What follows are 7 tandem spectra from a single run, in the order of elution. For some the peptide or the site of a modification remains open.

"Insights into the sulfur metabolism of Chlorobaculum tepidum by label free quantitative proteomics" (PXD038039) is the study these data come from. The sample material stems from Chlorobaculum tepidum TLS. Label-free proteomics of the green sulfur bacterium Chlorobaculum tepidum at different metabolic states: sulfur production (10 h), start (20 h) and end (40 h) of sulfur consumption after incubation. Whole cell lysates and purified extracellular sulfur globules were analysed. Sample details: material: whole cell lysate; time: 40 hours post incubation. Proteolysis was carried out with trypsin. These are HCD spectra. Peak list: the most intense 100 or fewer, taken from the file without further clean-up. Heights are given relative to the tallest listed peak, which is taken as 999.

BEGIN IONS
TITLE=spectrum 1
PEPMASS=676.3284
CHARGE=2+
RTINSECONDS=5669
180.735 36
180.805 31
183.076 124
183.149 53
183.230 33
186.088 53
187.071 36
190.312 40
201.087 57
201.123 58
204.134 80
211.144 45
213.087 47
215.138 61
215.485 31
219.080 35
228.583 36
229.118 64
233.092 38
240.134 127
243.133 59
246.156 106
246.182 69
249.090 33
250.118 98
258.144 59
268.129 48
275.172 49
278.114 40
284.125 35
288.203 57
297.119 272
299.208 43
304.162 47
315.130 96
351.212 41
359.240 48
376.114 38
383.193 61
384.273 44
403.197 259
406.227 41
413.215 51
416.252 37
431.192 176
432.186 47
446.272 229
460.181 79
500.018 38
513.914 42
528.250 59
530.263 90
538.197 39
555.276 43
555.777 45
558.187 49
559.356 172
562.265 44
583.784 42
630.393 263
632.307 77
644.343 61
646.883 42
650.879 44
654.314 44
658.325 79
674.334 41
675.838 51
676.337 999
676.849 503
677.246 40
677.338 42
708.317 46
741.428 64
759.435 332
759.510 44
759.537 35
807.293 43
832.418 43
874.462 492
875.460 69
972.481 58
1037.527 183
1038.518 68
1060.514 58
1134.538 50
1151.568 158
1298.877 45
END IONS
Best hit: EANYDEALSIAR
Assignment confidence: very high
Next best: none in contention
Modified residues: none
Calculated mass: 1350.6416 Da
Share of listed intensity explained: 38%
Bond coverage: 9 of 11
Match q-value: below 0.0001
Protein: Methionine synthase (metH, Q8KBD1)
Residues: 375-386
Order not fixed by the main ion series: E1-A2, A11-R12
Matched peaks: 874.46 y8 | 759.44 y7 | 297.12 b3-H2O | 630.39 y6 | 446.27 y4 | 1037.53 y9 | 559.36 y5 | 1151.57 y10 | 183.08 b2-H2O | 246.16 y2 | 250.12 int. NY-CO | 315.13 b3 | 460.18 b4-H2O | 875.46 y8+i | 741.43 y7-H2O | 201.12 int. LS | 201.09 b2 | 186.09 int. AN | 1134.54 y10-NH3 | 359.24 y3 | 278.11 int. NY

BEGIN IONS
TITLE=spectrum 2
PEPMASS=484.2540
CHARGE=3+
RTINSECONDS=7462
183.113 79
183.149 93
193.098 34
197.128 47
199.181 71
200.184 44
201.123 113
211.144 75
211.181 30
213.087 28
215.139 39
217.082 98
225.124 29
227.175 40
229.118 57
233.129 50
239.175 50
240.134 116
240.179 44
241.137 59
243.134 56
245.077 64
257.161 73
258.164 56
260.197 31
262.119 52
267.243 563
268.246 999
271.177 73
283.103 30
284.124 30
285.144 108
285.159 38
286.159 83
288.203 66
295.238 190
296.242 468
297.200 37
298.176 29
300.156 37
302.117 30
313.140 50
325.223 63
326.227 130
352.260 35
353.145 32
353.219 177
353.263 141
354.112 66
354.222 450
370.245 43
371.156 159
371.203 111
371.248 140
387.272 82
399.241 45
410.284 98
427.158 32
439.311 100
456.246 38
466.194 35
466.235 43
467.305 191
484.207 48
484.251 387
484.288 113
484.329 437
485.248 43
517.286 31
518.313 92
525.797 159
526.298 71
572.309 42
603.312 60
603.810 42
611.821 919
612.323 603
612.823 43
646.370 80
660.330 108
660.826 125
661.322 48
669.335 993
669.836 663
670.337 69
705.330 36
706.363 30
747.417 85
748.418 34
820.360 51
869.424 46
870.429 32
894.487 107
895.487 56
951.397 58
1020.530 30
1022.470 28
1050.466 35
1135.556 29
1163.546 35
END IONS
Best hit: IDGDRFTQMVIR
Assignment confidence: very high
Next best: none in contention
Modified residues: none
Calculated mass: 1449.7398 Da
Share of listed intensity explained: 42%
Bond coverage: 9 of 11
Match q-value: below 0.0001
Protein: Hydrolase, haloacid dehalogenase-like family (CT1315, Q8KCU5)
Residues: 562-573
Order not fixed by the main ion series: G3-D4, I11-R12
Matched peaks: 669.34 y11^2 | 611.82 y10^2 | 669.84 y11^2+i | 612.32 y10^2+i | 484.25 p^3 | 525.80 y8^2 | 660.83 y11-NH3^2 | 201.12 a2 | 660.33 y11-H2O^2 | 894.49 y7 | 518.31 y4 | 747.42 y6 | 387.27 y3 | 646.37 y5 | 271.18 y2-NH3 | 526.30 y8^2+i | 670.34 y11^2+2i | 288.20 y2 | 603.31 y10-NH3^2 | 229.12 b2 | 895.49 y7+i | 612.82 y10^2+2i | 370.25 y3-NH3 | 603.81 y10-NH3^2+i | 1163.55 b10 | 748.42 y6+i | 517.29 y8-NH3^2 | 1135.56 a10

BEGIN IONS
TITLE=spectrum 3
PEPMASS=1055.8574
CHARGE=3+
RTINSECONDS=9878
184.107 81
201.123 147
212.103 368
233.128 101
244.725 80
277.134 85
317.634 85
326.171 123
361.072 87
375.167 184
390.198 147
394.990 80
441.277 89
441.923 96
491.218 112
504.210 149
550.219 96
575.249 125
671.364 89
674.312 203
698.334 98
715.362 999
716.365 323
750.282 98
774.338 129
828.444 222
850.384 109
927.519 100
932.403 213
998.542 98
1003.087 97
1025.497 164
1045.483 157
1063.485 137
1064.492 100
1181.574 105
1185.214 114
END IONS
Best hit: TATM[Oxidation]ELESALIVEPYPNYEAVIPVENEK
Assignment confidence: high
Next best: none in contention
Modified residues: oxidation on M4
Calculated mass: 3164.5475 Da
Share of listed intensity explained: 72%
Bond coverage: 7 of 27
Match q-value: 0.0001
Protein: Beta sliding clamp (dnaN, Q8KGG7)
Residues: 231-258
Order not fixed by the main ion series: T1-E5, L6-L10, I11-E19, P23-E25, N26-K28
Matched peaks: 715.36 y6 | 212.10 int. PN | 716.37 y6+i | 828.44 y7 | 932.40 b9-H2O | 674.31 int. PNYEAV | 375.17 int. YPN | 1045.48 b10-H2O | 504.21 int. PNYE | 390.20 y3 | 1063.49 b10 | 774.34 b7-H2O | 575.25 int. PNYEA | 326.17 int. VEP | 491.22 int. TM[Oxidation]EL | 927.52 y8 | 1064.49 b10+i | 698.33 y6-NH3 | 998.54 y9 | 550.22 b5 | 184.11 int. PN-CO

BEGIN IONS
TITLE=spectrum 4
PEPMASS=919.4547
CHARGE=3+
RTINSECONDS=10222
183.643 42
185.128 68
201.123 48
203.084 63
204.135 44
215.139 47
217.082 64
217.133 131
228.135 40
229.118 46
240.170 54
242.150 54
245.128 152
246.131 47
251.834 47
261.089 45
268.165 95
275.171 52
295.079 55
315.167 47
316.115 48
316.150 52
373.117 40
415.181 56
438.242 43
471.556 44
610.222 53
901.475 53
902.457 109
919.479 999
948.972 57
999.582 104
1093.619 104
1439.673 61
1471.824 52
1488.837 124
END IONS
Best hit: M[Oxidation]M[Oxidation]SEVIDAEVMPGIQGGPLMHIIAGK
Assignment confidence: low
Next best: none in contention
Matched peaks: 1488.84 y15 | 1093.62 y11 | 268.17 int. PGI | 415.18 int. DAEV | 295.08 b2 | 242.15 int. IAG | 610.22 b5 | 275.17 y3 | 316.15 int. SEV | 1471.82 y15-NH3 | 316.12 int. DAE | 204.14 y2

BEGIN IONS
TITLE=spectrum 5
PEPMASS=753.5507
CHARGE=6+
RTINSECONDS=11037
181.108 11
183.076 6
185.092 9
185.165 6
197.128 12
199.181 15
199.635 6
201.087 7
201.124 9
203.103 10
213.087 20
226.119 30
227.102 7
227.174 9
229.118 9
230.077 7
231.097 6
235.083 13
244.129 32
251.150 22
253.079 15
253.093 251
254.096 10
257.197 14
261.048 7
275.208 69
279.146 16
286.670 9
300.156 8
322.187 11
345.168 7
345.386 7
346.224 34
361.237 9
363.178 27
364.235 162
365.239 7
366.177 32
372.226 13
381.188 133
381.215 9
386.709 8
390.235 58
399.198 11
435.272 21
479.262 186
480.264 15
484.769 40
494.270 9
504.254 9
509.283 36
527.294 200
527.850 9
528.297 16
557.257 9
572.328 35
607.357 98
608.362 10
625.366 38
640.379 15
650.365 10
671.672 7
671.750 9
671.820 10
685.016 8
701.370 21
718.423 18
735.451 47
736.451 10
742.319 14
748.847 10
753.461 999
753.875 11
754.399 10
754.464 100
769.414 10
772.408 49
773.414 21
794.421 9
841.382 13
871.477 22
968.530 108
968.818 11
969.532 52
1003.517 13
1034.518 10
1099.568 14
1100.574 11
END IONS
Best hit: AVETPDDKTLVLHFNKPMAENIVLDHFNDLMPVAEHLFR
Assignment confidence: high
Next best: none in contention
Modified residues: none
Calculated mass: 4515.2719 Da
Share of listed intensity explained: 12%
Bond coverage: 10 of 38
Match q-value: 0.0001
Protein: Peptide ABC transporter, periplasmic peptide-binding protein, putative (CT1420, Q8KCJ8)
Residues: 167-205
Order not fixed by the main ion series: A1-E3, T4-I22, V23-L30, F38-R39
Matched peaks: 968.53 y8 | 969.53 y8+i | 772.41 y6 | 484.77 y8^2 | 572.33 y4 | 871.48 y7 | 773.41 y6+i | 701.37 y5 | 435.27 y3 | 1099.57 y9 | 1100.57 y9+i | 322.19 y2 | 286.67 y4^2 | 386.71 y6^2 | 300.16 b3 | 685.02 y17^3

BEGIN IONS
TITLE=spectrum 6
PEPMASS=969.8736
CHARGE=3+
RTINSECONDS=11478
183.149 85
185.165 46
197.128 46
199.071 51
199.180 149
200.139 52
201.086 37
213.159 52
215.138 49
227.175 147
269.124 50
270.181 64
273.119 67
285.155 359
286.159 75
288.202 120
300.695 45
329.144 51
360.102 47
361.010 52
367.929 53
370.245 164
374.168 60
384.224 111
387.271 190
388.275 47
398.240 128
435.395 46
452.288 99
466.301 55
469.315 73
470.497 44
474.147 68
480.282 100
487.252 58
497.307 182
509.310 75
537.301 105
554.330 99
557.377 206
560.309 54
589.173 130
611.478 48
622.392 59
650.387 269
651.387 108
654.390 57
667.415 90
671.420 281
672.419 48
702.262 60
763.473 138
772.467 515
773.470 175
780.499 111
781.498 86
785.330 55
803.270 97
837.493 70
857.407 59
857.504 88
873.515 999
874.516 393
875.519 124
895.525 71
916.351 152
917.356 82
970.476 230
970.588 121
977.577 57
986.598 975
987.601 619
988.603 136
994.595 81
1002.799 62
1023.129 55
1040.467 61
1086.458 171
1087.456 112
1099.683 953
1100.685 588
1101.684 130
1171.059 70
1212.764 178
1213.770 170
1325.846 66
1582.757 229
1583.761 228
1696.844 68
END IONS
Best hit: IGNLVGLLDVNDEDDLIIITTNGIVIR
Assignment confidence: very high
Next best: none in contention
Modified residues: none
Calculated mass: 2906.5965 Da
Share of listed intensity explained: 79%
Bond coverage: 18 of 26
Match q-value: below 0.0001
Protein: DNA gyrase subunit A (gyrA, Q8KG27)
Residues: 745-771
Order not fixed by the main ion series: I1-N3, N11-D15, G23-I24, I26-R27
Matched peaks: 873.52 y8 | 986.60 y9 | 1099.68 y10 | 987.60 y9+i | 1100.69 y10+i | 772.47 y7 | 874.52 y8+i | 285.16 b3 | 671.42 y6 | 650.39 b7-NH3 | 1582.76 b15 | 1583.76 b15+i | 557.38 y5 | 387.27 y3 | 497.31 b5 | 1212.76 y11 | 773.47 y7+i | 1213.77 y11+i | 370.25 y3-NH3 | 199.18 int. LL-CO | 227.18 int. LL | 763.47 b8-NH3 | 988.60 y9+2i | 1101.68 y10+2i | 398.24 b4 | 875.52 y8+2i | 288.20 y2 | 384.22 int. GNLV | 780.50 b8 | 651.39 b7-NH3+i | 537.30 b6-NH3 | 480.28 b5-NH3 | 554.33 b6 | 667.42 b7 | 781.50 b8+i | 994.60 b10 | 286.16 b3+i | 469.32 a5 | 895.53 b9 | 474.15 int. NDED | 273.12 int. TNG | 1325.85 y12 | 270.18 int. LVG | 374.17 int. TTNG | 654.39 y6-NH3 | 213.16 int. LV | 329.14 int. DVN | 215.14 int. IT | 672.42 y6+i | 360.10 int. DED | 388.28 y3+i | 197.13 int. IT-H2O | 185.17 int. LV-CO

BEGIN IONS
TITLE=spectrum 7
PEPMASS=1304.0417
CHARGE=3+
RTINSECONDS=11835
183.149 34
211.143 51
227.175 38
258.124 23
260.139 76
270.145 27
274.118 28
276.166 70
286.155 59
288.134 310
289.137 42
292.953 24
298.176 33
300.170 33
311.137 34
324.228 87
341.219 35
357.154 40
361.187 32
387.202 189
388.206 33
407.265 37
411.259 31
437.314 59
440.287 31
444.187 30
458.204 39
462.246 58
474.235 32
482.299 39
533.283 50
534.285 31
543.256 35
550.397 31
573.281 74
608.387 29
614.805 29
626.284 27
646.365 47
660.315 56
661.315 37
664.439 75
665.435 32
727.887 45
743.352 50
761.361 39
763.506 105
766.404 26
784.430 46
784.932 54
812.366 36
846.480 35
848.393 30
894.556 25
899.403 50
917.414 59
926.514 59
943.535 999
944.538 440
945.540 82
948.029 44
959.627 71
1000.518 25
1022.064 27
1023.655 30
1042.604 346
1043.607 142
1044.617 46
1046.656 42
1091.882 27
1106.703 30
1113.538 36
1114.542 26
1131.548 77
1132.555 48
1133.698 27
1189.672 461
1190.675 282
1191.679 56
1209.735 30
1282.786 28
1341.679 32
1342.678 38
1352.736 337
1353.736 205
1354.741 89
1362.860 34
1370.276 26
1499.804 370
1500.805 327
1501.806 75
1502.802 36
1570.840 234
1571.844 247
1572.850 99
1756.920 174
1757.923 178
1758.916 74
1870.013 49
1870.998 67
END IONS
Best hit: TWVWSTSSPVPIILLNVFLWAFYFVPSLLAWTR
Assignment confidence: very high
Next best: none in contention
Modified residues: none
Calculated mass: 3909.1062 Da
Share of listed intensity explained: 87%
Bond coverage: 21 of 32
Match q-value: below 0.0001
Protein: Superinfection immunity protein (CT1389, Q8KCM5)
Residues: 8-40
Order not fixed by the main ion series: T1-W2, S8-V10, P11-I12, I13-F18, S27-L28, T32-R33
Matched peaks: 943.54 y8 | 1189.67 y10 | 944.54 y8+i | 1499.80 y12 | 1042.60 y9 | 1352.74 y11 | 1500.81 y12+i | 288.13 b2 | 1190.68 y10+i | 1571.84 y13+i | 1570.84 y13 | 1353.74 y11+i | 387.20 b3 | 1757.92 y14+i | 1756.92 y14 | 1043.61 y9+i | 1572.85 y13+2i | 1354.74 y11+2i | 324.23 int. PII | 945.54 y8+2i | 1131.55 b10 | 260.14 a2 | 1501.81 y12+2i | 664.44 int. PIILLN | 1758.92 y14+2i | 573.28 b4 | 276.17 y2 | 286.16 int. WV | 437.31 int. PIIL | 917.41 b8-H2O | 926.51 y8-NH3 | 462.25 y3 | 1191.68 y10+2i | 660.32 b5 | 211.14 int. PI | 743.35 b6-H2O | 533.28 y4 | 1870.01 y15 | 1132.56 b10+i | 646.37 y5 | 1044.62 y9+2i | 289.14 b2+i | 458.20 int. FYF | 482.30 int. PSLLA | 761.36 b6 | 227.18 int. II | 1342.68 b12+i | 407.27 int. PVPI | 661.32 b5+i | 1502.80 y12+3i | 1113.54 b10-H2O | 846.48 y7 | 341.22 int. LLN | 183.15 int. PI-CO | 311.14 int. FY | 300.17 int. LW | 298.18 int. PSL | 388.21 b3+i | 1341.68 b12 | 361.19 int. NVF | 474.24 int. VWST | 550.40 int. PIILL | 411.26 int. PSLL | 440.29 int. LLNV | 534.29 y4+i | 848.39 b7 | 274.12 int. WS | 1114.54 b10-H2O+i | 1000.52 y16-NH3^2 | 258.12 int. WA